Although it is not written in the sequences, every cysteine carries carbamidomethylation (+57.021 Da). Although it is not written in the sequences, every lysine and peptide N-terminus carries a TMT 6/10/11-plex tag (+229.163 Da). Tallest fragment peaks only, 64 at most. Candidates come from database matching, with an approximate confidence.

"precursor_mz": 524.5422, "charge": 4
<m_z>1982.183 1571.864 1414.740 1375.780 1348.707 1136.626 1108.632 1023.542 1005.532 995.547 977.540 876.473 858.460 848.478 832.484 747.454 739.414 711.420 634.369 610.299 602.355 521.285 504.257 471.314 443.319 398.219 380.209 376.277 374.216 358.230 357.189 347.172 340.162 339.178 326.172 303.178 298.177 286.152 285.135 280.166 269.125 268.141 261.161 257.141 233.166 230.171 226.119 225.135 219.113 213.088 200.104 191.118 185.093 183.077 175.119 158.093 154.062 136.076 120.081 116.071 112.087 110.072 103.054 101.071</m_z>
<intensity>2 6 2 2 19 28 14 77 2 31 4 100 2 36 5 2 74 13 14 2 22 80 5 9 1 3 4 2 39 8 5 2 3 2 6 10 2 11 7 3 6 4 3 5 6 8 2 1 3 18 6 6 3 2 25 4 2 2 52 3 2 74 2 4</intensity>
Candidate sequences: {"QIMHHFIPDLLFAQR": "almost certain"}
Modified residues: only the fixed ones
Molecular formula: C95[13C]4H152N25[15N]O22S
Matched intensity: 93%
Precursor neutral mass: 2094.140 Da
Marked peaks: 876.473 (b5); 521.285 (y4); 1023.542 (b6); 739.414 (b4); 110.072 (H immonium); 120.081 (F immonium); 374.216 (y3); 848.478 (a5); 995.547 (a6); 1136.626 (b7); 175.119 (y1); 602.355 (b3); 1348.707 (b9); 213.088 (internal PD); 634.369 (y5); 1108.632 (a7); 711.420 (a4); 286.152 (y2-NH3); 303.178 (y2); 471.314 (b2); 230.171 (intact tag); 358.230 (b1); 285.135 (internal HF); 326.172 (internal IPD); 233.166 (internal FI-CO); 191.118 (internal FA-CO); 200.104 (internal AQ); 257.141 (internal HF-CO); 504.257 (y4-NH3); 357.189 (y3-NH3); 101.071 (Q immonium); 158.093 (y1-NH3); 219.113 (internal FA); 261.161 (internal FI); 398.219 (internal HFI); 185.093 (internal PD-CO); 1005.532 (b6-H2O); 112.087 (R-NH3 immonium); 747.454 (y6); 347.172 (internal FAQ); 858.460 (b5-H2O); 443.319 (a2)

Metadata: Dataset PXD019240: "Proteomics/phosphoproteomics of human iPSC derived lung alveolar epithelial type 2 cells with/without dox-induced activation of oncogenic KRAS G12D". The biological source of the sample is Homo sapiens. Conditions of this sample: strain: iPSC line with NKX2-1 GFP and SFTPC tdTomato reporters; material: iPSC-derived alveolar epithelial type 2 cells; genotype: doxycycline-inducible KRAS G12D in AAVS1; extract: whole proteome; tmt mix: doxycycline vs vehicle. Digested with trypsin. Instrument: Q Exactive HF-X. Processing: isotope clusters collapsed and converted to charge 1; other peaks left as measured.